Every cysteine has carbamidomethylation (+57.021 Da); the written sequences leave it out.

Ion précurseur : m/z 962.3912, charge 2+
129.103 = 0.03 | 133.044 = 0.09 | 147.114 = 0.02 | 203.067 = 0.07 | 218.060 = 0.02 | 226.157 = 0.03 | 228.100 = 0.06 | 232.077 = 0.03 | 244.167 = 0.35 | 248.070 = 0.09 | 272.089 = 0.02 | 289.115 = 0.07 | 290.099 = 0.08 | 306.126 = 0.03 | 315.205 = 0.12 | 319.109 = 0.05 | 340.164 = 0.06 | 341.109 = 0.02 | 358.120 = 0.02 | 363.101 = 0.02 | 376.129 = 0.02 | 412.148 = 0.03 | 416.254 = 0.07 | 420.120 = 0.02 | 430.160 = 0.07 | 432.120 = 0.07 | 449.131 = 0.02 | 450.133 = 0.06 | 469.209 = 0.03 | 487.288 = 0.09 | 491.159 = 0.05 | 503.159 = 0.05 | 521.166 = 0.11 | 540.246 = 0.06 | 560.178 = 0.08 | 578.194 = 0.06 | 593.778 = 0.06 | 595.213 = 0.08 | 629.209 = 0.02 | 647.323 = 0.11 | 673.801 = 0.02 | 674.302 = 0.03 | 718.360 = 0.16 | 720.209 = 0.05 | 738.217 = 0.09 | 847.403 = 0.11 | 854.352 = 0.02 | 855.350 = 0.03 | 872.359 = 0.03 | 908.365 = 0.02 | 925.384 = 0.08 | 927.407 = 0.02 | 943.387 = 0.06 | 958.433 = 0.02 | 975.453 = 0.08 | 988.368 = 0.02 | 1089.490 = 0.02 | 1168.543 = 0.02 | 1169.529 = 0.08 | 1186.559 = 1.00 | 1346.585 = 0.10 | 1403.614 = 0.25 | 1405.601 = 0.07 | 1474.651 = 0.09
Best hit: SDSCAGCPNQEACATAPK
Match confidence: 99%
Also possible: none
Monoisotopic mass: 1922.7557 Da | Matched intensity: 83% | Backbone bonds with an ion: 16 of 17 | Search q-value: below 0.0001 | Organism: Arabidopsis thaliana | Measured neutral mass: 1922.768 Da
Peaks accounted for: y1 (147.114); y2 (244.167); y3 (315.205); y4 (416.254); y5 (487.288); y6 (647.323); y7 (718.360); y8 (847.403); y9 (975.453); y10 (1089.490); y11 (1186.559); y11++ (593.778); y12 (1346.585); y12++ (673.801); y13 (1403.614); y14 (1474.651); b2 (203.067); b3 (290.099); b4 (450.133); b5 (521.166); b6 (578.194); b7 (738.217); y1-H2O (129.103); y2-H2O (226.157); y9-NH3 (958.433); y11-H2O (1168.543); y11-NH3 (1169.529); b3-H2O (272.089); b4-H2O (432.120); b5-H2O (503.159); b6-H2O (560.178); b7-H2O (720.209); internal-GC (218.060); internal-CA (232.077); internal-SC (248.070); internal-SCA (319.109); internal-PNQ (340.164); internal-DSC (363.101); internal-SCAG (376.129); internal-CAGC (449.131); internal-PNQE (469.209); internal-PNQEA (540.246); immonium C(cam) (133.044); y12++ 13C (674.302)

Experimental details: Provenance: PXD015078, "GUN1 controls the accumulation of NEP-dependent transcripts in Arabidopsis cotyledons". Taxonomy: Arabidopsis thaliana. Soluble proteins from ground 6 DAS seedlings in HEPES buffer, short SDS-PAGE, in-gel trypsin digestion; nanoLC on a 40 cm C18 column, 60 min gradient, Q Exactive HF DDA (top 30). The sample: strain: Col-0; genotype: wild type; material: seedlings (cotyledons); treatment: lincomycin; time: 6 days after sowing; extract: soluble protein fraction. The sample was digested using trypsin.